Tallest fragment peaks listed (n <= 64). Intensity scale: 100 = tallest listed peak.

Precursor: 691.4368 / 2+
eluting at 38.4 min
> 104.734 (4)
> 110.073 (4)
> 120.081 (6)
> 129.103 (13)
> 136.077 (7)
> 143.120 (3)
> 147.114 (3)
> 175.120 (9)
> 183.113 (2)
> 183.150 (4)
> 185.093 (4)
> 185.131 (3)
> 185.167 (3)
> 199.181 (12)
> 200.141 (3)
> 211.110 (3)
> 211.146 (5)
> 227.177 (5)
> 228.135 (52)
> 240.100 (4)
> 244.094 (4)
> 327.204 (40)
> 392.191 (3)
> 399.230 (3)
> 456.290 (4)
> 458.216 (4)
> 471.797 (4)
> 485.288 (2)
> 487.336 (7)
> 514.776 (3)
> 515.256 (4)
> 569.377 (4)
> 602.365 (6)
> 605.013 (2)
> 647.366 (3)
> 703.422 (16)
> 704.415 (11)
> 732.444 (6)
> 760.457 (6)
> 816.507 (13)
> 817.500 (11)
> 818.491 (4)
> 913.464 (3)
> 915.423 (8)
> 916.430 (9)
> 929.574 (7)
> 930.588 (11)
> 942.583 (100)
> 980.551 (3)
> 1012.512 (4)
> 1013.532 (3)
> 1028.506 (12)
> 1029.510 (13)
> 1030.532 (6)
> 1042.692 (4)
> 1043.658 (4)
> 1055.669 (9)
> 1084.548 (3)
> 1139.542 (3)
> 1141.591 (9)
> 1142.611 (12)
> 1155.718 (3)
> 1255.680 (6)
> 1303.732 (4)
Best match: LNVIPLYIAPLR (prob. 0.99)
Chemical formula: C67H112N16O15; Explained intensity: 46%; Cleavages seen: 6 of 11; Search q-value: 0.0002; Protein: RNA polymerase sigma factor 54 interaction domain protein (DEACI_0291, A0A8S0W9Y9); Position in protein: 437-448; Species: Acididesulfobacillus acetoxydans; Measured neutral mass: 1380.859 Da; Order not shown by the fragments: L1-N2, P5-L6, I8-L11
Annotation:
| m/z | ion |
|---|---|
| 175.120 | y1 |
| 569.377 | y5 |
| 732.444 | y6 |
| 942.583 | y8 |
| 471.797 | y8²⁺ |
| 1055.669 | y9 |
| 228.135 | b2 |
| 327.204 | b3 |
| 211.110 | b2-NH3 |
| 200.141 | a2 |
| 183.150 | int. IP-CO |
| 185.131 | int. IA |
| 211.146 | int. IP |
| 136.077 | immonium Y |
Probable co-eluting peptide: DDLTRDQALLLLTDLAKR (3+, m/z 690.73): y4 487.336, y5 602.365, b8 915.423, b9 1028.506, b10 1141.591

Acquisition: The sample comes from Acididesulfobacillus acetoxydans. Sample details: strain: DSM 29876; material: cells; medium: anoxic basal medium with glycerol and yeast extract; time: mid-exponential phase; treatment: nitrate as electron acceptor (20 mM nitrate). The enzyme used for digestion was trypsin. For these measurements the instrument was Orbitrap Exploris 480 and fragmentation was done by HCD.